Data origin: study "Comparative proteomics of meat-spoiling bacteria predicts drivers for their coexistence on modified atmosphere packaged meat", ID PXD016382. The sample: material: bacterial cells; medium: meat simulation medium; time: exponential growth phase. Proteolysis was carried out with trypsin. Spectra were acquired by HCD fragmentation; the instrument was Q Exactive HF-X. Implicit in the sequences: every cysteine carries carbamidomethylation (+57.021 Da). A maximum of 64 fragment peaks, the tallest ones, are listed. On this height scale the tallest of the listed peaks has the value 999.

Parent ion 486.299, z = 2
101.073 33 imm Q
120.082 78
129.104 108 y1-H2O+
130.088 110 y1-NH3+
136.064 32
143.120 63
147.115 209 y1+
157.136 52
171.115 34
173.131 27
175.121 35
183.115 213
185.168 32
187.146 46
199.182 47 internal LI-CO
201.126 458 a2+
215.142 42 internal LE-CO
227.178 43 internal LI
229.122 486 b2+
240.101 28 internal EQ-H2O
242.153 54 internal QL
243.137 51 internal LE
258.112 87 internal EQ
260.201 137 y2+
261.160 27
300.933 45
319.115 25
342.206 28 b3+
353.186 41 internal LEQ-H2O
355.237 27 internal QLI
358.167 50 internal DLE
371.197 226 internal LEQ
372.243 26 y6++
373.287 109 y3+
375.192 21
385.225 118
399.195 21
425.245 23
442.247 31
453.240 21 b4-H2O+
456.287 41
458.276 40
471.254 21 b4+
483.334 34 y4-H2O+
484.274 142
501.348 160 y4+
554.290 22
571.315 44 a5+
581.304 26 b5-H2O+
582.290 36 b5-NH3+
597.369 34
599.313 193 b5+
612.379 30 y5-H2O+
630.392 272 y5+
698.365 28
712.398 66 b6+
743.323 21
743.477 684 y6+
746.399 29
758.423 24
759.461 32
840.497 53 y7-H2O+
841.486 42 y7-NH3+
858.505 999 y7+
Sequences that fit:
1) IDLEQLIK	very high
PTMs: none | Formula: C44H78N10O14 | Calculated mass: 970.5699 Da | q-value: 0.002